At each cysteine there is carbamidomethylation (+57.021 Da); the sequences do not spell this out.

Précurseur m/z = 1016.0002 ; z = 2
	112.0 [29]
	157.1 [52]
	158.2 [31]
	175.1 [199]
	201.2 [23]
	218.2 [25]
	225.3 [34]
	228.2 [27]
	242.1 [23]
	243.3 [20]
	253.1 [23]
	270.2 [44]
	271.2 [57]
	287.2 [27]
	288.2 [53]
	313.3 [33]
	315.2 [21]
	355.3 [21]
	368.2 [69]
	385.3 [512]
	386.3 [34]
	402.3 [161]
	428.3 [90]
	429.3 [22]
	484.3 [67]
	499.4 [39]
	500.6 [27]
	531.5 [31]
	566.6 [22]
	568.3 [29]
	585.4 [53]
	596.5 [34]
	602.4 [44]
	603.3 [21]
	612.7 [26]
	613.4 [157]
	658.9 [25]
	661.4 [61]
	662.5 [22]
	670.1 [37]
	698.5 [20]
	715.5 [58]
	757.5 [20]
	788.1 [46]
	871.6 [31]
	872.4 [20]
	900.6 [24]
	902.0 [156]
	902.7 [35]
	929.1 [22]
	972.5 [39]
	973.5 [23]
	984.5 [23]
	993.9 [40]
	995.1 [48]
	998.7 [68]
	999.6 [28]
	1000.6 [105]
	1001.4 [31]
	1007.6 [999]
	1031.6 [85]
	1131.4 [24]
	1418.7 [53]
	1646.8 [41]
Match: RIDVEGSNEMGQLAENLR
Posterior probability: 0.99
Modified residues: none | Molecular formula: C82H139N27O31S | Precursor mass error: +0.4 ppm | Explained intensity: 46% | Cleavages seen: 12 of 17 | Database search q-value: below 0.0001
Peaks accounted for:
	112.0 [29] ?
	157.1 [52] y1-H2O
	158.2 [31] ?
	175.1 [199] y1
	201.2 [23] ?
	218.2 [25] ?
	225.3 [34] ?
	228.2 [27] ?
	242.1 [23] ?
	243.3 [20] ?
	253.1 [23] b2-NH3
	270.2 [44] ?
	271.2 [57] y2-NH3
	287.2 [27] ?
	288.2 [53] y2
	313.3 [33] ?
	315.2 [21] ?
	355.3 [21] ?
	368.2 [69] b3-NH3
	385.3 [512] b3
	386.3 [34] b3 isotope
	402.3 [161] y3
	428.3 [90] ?
	429.3 [22] ?
	484.3 [67] b4
	499.4 [39] ?
	500.6 [27] ?
	531.5 [31] ?
	566.6 [22] ?
	568.3 [29] ?
	585.4 [53] ?
	596.5 [34] b5-NH3
	602.4 [44] y5
	603.3 [21] y5 isotope
	612.7 [26] ?
	613.4 [157] b5
	658.9 [25] ?
	661.4 [61] ?
	662.5 [22] ?
	670.1 [37] ?
	698.5 [20] y6-NH3
	715.5 [58] y6
	757.5 [20] b7
	788.1 [46] ?
	871.6 [31] b8
	872.4 [20] b8 isotope
	900.6 [24] y8
	902.0 [156] ?
	902.7 [35] ?
	929.1 [22] ?
	972.5 [39] a9
	973.5 [23] ?
	984.5 [23] ?
	993.9 [40] ?
	995.1 [48] ?
	998.7 [68] ?
	999.6 [28] ?
	1000.6 [105] b9
	1001.4 [31] b9 isotope
	1007.6 [999] ?
	1031.6 [85] y9
	1131.4 [24] ?
	1418.7 [53] y13
	1646.8 [41] y15

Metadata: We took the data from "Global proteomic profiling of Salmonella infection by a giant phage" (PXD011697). Origin (species): Salmonella phage SPN3US. Experimental condition: material: cells; medium: M9CA medium with glucose. For digestion, trypsin was used. Instrument = Orbitrap Fusion Lumos. Expect fragment mass errors of up to 0.5 m/z.